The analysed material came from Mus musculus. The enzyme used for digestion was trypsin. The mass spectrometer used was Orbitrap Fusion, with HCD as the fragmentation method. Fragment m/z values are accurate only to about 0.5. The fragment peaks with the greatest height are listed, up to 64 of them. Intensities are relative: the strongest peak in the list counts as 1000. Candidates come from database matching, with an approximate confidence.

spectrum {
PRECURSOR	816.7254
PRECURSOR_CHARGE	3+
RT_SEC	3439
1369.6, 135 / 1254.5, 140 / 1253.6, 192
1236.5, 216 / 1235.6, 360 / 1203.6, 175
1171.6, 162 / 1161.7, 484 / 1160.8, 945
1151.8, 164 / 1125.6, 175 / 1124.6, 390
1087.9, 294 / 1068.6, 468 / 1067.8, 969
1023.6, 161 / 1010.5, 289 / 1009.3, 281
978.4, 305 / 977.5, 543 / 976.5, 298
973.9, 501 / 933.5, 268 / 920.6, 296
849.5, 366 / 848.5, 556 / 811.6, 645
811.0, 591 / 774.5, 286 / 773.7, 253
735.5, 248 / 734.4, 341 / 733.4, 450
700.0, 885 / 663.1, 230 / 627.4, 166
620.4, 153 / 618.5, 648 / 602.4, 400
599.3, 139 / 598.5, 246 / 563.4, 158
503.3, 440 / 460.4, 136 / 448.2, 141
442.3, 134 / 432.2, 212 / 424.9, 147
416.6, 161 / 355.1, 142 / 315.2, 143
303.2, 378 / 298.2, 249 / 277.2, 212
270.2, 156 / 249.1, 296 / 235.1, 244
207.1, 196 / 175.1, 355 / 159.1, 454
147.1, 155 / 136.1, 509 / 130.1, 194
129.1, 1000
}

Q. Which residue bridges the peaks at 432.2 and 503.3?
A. Gap: 71.1 | Match: alanine (A) | Residue mass: 71.0

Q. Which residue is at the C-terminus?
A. Arginine (R)

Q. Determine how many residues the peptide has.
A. A total of 20 residues.

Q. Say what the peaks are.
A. imm W 159.1, y1 175.1, b2-NH3 298.2, y2 303.2, b2 315.2, b3-NH3 355.1, y7++ 424.9, y3 432.2, b11+++ 442.3, b7++ 448.2, y4 503.3, b10++ 598.5, y5 602.4, b5 620.4, y10++ 627.4, b11++ 663.1, y6 733.4, precursor-H2O+++ 811.0, y7 848.5, y7 13C 849.5, b16++ 973.9, y8 977.5, y8 13C 978.4, b17++ 1009.3, y18++ 1067.8, y9 1124.6, y9 13C 1125.6, y19-H2O++ 1151.8, y19++ 1160.8, y10 1253.6, y10 13C 1254.5

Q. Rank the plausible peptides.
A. KWGFTKFNADEFEDMVAEKR 99%